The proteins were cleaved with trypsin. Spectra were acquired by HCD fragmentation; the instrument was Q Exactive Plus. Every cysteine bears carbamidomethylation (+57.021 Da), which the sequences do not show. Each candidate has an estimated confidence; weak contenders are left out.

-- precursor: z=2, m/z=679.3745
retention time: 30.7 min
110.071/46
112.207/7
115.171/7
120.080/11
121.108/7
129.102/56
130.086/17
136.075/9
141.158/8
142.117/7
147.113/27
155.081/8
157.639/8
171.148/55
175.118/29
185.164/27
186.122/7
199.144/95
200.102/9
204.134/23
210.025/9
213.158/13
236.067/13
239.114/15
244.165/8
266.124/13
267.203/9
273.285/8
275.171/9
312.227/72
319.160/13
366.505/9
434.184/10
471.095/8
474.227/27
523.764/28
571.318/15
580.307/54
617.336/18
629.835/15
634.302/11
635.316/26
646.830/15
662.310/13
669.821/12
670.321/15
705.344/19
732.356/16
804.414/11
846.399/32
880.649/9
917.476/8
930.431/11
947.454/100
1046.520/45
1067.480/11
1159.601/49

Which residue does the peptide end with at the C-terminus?
Arginine, written R.

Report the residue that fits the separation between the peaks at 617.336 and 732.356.
Observed 115.020, residue mass 115.027, matched to aspartate (D).

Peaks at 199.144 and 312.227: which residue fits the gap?
Peak-to-peak difference 113.083; matches leucine or isoleucine (L/I), residue mass 113.084.

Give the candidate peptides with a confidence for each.
- VVLVTNDAENKR (prob. 0.99)

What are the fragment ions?
171.148 (a(2)), 175.118 (y(1)), 185.164 (internal-VL-CO), 199.144 (b(2)), 213.158 (internal-VL), 312.227 (b(3)), 474.227 (y(8)^2+), 523.764 (y(9)^2+), 580.307 (y(10)^2+), 617.336 (y(5)), 629.835 (y(11)^2+), 732.356 (y(6)), 846.399 (y(7)), 930.431 (y(8)-NH3), 947.454 (y(8)), 1046.520 (y(9)), 1159.601 (y(10))